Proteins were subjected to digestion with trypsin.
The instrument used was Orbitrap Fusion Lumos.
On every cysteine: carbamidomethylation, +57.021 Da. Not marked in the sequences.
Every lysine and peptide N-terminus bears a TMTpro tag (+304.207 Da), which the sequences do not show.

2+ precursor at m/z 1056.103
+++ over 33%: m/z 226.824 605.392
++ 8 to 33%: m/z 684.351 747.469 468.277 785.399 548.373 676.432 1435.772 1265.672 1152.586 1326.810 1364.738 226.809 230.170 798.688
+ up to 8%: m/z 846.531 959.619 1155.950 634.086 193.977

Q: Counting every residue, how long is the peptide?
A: A total of 16 residues.

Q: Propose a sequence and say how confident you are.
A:
  YTDTPAGAALVAAGPK | firm

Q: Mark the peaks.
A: b1 (468.277) | y2 (548.373) | y3 (605.392) | y4 (676.432) | b3 (684.351) | y5 (747.469) | b4 (785.399) | y6 (846.531) | y7 (959.619) | b9 (1152.586) | b10 (1265.672) | y12 (1326.810) | b11 (1364.738) | b12 (1435.772)

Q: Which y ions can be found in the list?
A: y2, y3, y4, y5, y6, y7 and y12.

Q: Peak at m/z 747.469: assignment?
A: Peak m/z 747.469 -> y5: the last 5 residues (AAGPK), charge 1+.

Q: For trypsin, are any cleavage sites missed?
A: Zero.